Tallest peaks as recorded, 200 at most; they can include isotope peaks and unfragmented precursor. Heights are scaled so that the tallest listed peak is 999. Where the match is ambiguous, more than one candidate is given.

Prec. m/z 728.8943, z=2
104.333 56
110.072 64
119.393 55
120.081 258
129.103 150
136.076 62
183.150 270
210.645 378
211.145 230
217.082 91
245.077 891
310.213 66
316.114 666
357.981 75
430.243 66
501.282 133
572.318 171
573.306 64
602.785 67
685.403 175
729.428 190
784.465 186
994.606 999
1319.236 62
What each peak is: 994.606 y10 | 245.077 b2 | 316.114 b3 | 183.150 int. PI-CO | 120.081 Imm-F | 211.145 int. PI | 784.465 y8 | 685.403 y7 | 572.318 y6 | 501.282 y5 | 217.082 a2 | 310.213 int. PIV | 430.243 y4
Best candidate: DEAFPIVLAAPTGR (99%)
Calculated monoisotopic mass: 1455.7722 Da | Explained intensity: 77% | Bonds covered: 8 of 13 | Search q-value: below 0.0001 | From protein: ATP-dependent RecD2 DNA helicase (recD2, O34481) | Organism: Bacillus subtilis | Neutral mass: 1455.774 Da

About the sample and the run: Sample source (organism): Bacillus subtilis subsp. subtilis str. 168. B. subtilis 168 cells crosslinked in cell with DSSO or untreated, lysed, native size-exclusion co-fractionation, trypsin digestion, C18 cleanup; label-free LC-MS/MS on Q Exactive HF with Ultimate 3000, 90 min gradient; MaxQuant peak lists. Conditions of this sample: strain: 168. Protease: trypsin.